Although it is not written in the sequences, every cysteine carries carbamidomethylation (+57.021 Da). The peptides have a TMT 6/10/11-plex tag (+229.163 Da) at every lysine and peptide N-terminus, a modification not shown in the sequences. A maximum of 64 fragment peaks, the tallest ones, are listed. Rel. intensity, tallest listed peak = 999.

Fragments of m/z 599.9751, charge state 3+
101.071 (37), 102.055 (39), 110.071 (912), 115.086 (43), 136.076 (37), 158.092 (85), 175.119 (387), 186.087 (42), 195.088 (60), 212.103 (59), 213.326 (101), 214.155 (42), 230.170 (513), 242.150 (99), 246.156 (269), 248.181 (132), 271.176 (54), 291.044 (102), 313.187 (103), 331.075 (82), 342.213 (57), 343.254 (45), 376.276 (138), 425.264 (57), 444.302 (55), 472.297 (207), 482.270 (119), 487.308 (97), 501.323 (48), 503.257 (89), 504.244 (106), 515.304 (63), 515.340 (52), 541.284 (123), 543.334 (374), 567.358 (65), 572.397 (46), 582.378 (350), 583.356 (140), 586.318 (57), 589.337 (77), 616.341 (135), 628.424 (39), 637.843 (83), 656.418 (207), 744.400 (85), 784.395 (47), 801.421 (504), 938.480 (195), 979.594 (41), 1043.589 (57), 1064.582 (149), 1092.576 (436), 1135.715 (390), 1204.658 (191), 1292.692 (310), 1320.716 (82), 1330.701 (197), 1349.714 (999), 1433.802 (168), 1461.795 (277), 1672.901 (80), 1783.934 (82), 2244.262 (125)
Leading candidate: LEAIPNSGMDHTQR
Chance of being right: 0.90
Modifications: only the fixed ones
Chemical formula: C72[13C]4H125N22[15N]O25S
Calculated monoisotopic mass: 1796.9042 Da
Explained intensity: 29%
Cleavages seen: 6 of 13
Protein's organism: Homo sapiens
Precursor neutral mass: 1796.903 Da
Explained peaks: 101.071 = imm Q, 102.055 = imm E, 110.071 = imm H, 158.092 = y1-NH3+, 175.119 = y1+, 230.170 = cleaved tag, 343.254 = b1+, 444.302 = a2+, 472.297 = b2+, 515.340 = a3+, 541.284 = y4+, 543.334 = b3+, 628.424 = a4+, 656.418 = b4+

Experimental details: Sample from Homo sapiens. Sample details: material: esophageal biopsy; multiplexed: Barrett's esophagus, paired adjacent normal and non-Barrett's control biopsies. Proteins were subjected to digestion with trypsin. Acquisition was done on Q Exactive HF-X. Multiply charged fragments may be listed at their singly charged m/z, since the data were charge-deconvoluted.